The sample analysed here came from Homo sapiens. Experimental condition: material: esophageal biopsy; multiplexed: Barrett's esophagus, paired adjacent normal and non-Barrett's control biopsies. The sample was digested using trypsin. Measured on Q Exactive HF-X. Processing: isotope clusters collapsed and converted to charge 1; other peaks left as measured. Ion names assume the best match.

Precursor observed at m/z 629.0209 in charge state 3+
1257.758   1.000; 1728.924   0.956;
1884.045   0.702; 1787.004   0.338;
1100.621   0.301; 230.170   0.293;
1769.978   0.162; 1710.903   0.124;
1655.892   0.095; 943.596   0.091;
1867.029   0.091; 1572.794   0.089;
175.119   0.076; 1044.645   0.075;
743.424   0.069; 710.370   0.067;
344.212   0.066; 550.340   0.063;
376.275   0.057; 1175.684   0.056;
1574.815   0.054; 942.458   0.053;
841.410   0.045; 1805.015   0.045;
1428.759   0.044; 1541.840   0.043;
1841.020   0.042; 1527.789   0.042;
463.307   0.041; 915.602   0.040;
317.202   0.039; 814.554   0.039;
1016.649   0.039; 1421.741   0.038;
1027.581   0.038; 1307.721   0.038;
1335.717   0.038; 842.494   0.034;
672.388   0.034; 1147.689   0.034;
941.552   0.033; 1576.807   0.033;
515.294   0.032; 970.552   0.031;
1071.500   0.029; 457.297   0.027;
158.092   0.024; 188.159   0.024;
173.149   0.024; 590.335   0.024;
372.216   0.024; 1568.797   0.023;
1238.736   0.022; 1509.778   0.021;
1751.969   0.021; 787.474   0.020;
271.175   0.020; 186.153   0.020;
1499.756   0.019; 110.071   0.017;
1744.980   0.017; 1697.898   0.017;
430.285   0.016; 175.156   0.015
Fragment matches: 230.170 is tag ion; 344.212 is b1; 376.275 is y1; 457.297 is b2; 463.307 is y2; 550.340 is y3; 710.370 is y4; 814.554 is b3; 841.410 is y5; 915.602 is a4; 942.458 is y6; 943.596 is b4; 1016.649 is a5; 1044.645 is b5; 1071.500 is y7; 1147.689 is a6; 1175.684 is b6; 1307.721 is a7; 1335.717 is b7; 1428.759 is y8; 1509.778 is b9; 1541.840 is y9
Candidates, best first:
- [+229.1629]-NLK[+229.1629]ETMC[+57.0215]SSK[+229.1629]	high
Monoisotopic mass: 1884.0417 Da
Error: -0.5 ppm
Intensity explained: 21%
Backbone bonds with an ion: 9 of 9
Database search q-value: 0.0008
Organism: Homo sapiens
Order taken from the database: none